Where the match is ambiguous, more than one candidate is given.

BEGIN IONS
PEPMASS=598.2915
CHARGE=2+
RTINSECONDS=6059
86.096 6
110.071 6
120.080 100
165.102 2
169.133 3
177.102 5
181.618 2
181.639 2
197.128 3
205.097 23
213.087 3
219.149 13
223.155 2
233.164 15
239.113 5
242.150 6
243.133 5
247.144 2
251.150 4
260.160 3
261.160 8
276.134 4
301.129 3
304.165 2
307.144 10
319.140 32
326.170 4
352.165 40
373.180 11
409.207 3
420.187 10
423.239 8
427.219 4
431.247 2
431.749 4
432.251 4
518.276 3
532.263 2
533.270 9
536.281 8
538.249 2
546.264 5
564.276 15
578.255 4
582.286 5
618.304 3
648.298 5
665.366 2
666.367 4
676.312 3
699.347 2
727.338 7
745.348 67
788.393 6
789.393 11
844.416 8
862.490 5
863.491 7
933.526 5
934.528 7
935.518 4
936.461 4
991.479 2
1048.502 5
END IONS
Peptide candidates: {"FGFVPDLTHY": "very strong"}
Mass error: -2.1 ppm
Explained intensity: 69%
Cleavages seen: 8 of 9
Stretches of unproven order: H9-Y10
Peaks accounted for: 319.140 is y2, 420.187 is y3, 533.270 is y4, 648.298 is y5, 745.348 is y6, 373.180 is y6++, 844.416 is y7, 991.479 is y8, 1048.502 is y9, 205.097 is b2, 352.165 is b3, 301.129 is y2-H2O, 727.338 is y6-H2O, 177.102 is a2, 169.133 is int. VP-CO, 197.128 is int. VP, 213.087 is int. PD, 219.149 is int. FV-CO, 239.113 is int. TH, 247.144 is int. FV, 304.165 is int. GFV, 326.170 is int. PDL, 427.219 is int. PDLT, 564.276 is int. PDLTH, 86.096 is Imm-L/I, 110.071 is Imm-H, 120.080 is Imm-F

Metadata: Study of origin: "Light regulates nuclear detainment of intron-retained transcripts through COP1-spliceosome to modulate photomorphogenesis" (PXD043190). Sample origin: Arabidopsis thaliana. Conditions of this sample: genotype: DCS2 overexpression (YFP tag); treatment: immunoprecipitation bait DCS2 (YFP tag). For digestion, trypsin was used. Spectra were acquired by HCD fragmentation; the instrument was Orbitrap Fusion.